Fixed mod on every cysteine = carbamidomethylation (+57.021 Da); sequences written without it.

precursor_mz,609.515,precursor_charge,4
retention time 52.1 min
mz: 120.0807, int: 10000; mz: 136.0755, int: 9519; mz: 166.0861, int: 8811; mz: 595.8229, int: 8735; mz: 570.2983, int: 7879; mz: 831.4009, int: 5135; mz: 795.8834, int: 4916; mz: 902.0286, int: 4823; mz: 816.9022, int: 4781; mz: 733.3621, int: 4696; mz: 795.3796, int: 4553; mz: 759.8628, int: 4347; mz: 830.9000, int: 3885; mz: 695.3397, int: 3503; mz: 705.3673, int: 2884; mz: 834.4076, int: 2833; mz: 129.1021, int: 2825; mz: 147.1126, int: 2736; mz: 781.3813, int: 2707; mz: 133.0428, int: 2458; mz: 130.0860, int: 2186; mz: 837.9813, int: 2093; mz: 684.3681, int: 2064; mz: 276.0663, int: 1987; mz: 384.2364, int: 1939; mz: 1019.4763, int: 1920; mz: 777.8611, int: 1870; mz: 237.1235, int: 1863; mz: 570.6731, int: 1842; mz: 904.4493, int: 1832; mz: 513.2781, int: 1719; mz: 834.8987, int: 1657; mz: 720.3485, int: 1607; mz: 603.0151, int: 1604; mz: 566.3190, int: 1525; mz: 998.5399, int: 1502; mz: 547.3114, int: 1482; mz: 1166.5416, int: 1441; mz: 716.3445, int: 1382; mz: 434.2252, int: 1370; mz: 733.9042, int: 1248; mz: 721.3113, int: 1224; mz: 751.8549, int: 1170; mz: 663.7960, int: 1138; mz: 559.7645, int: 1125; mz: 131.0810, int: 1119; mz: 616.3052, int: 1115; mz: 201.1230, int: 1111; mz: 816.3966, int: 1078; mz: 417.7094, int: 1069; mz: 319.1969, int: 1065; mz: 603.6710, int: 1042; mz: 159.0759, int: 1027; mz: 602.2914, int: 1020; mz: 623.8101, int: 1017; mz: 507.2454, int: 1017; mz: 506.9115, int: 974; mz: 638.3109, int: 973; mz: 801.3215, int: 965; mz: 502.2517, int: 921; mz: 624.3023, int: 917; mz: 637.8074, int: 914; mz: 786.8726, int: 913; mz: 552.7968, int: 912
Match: RVQEGYTCDCFDGYHLDTAK (confidence 0.99)
Modifications: only the fixed ones
Monoisotopic mass: 2434.0318 Da
Share of listed intensity explained: 44%
Source protein: Latent-transforming growth factor beta-binding protein 1 (LTBP1, Q14766)
Location: 1638-1657
Taxon: Homo sapiens
Precursor neutral mass: 2434.031 Da
Stretches of unproven order: R1-Q3, G13-Y14, T18-A19
Identified fragments:
| m/z | ion |
|---|---|
| 120.0807 | b2-NH3^2 |
| 129.1021 | y1-H2O |
| 130.0860 | y1-NH3 |
| 133.0428 | imm C(cam) |
| 136.0755 | imm Y |
| 147.1126 | y1 |
| 201.1230 | y2-NH3 |
| 319.1969 | y3 |
| 384.2364 | b3 |
| 417.7094 | b7^2 |
| 434.2252 | y4 |
| 513.2781 | b4 |
| 547.3114 | y5 |
| 570.2983 | b5 |
| 663.7960 | y11^2 |
| 684.3681 | y6 |
| 705.3673 | a6 |
| 716.3445 | b6-NH3 |
| 721.3113 | y12^2 |
| 733.3621 | b6 |
| 801.3215 | y13^2 |
| 816.3966 | b7-H2O |
| 834.4076 | b7 |
| 904.4493 | y8 |
| 1019.4763 | y9 |
| 1166.5416 | y10 |

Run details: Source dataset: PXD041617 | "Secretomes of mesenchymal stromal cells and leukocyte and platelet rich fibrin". Source species: Homo sapiens. The sample: material: L-PRF conditioned medium; extract: conditioned medium, 3 kDa ultrafiltration. Proteins were proteolysed with trypsin. Measured on LTQ Orbitrap Elite (HCD).